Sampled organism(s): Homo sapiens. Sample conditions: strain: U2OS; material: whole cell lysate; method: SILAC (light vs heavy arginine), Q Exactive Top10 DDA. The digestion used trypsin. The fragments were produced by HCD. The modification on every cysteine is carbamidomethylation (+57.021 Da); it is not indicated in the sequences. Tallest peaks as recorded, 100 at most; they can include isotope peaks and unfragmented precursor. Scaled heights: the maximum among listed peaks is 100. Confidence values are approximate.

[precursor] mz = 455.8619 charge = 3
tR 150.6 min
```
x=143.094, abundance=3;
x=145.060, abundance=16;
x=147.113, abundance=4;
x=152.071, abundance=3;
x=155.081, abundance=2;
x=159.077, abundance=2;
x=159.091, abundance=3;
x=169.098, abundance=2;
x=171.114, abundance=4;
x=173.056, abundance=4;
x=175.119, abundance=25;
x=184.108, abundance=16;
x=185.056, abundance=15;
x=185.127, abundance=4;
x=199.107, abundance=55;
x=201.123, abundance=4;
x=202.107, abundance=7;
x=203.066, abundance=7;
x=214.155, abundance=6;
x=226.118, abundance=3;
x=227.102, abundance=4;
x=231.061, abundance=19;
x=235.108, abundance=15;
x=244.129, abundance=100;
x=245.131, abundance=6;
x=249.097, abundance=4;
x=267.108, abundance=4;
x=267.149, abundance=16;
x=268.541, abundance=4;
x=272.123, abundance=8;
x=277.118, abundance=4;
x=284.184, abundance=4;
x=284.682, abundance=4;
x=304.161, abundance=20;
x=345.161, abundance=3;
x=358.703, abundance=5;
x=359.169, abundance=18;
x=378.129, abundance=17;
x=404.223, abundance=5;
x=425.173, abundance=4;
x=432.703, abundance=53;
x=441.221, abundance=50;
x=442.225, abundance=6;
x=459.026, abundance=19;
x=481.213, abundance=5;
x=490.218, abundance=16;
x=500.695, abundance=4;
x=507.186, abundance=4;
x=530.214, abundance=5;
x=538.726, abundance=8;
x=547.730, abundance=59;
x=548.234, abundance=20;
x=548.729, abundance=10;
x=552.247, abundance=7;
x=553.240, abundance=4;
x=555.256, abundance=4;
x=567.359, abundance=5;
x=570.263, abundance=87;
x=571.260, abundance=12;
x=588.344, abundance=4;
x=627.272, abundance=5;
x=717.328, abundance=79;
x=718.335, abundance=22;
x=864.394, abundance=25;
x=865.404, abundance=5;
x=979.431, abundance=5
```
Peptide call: (carb)-EVDDFFEHER
Conf.: 0.99
Other contenders: none close
PTMs: carbamylation on the N-terminus; Calculated mass: 1364.5633 Da; Error: +0.4 ppm; Backbone bonds with an ion: 9 of 9; Protein match: Sorting nexin-32 (SNX32, Q86XE0); Protein positions: 202-211; Organism: Homo sapiens; Observed mass: 1364.564 Da; Residues whose order the peaks leave open: none
Annotated peaks: y1 175.119, y2 304.161, y3 441.221, y4 570.263, y5 717.328, y5 2+ 359.169, y6 864.394, y6 2+ 432.703, y7 979.431, y7 2+ 490.218, y8 2+ 547.730, b1 173.056, b2 272.123, y4-H2O 552.247, y4-NH3 553.240, y4-NH3 2+ 277.118, y7-H2O 2+ 481.213, y8-H2O 2+ 538.726, a1 145.060, a2 244.129, int. DD-CO 203.066, int. DD 231.061, int. EH-H2O 249.097, int. EH 267.108, int. DDF 378.129, a2 M+1 245.131, y3 M+1 442.225, y8 2+ M+1 548.234, y5 M+1 718.335, y6 M+1 865.404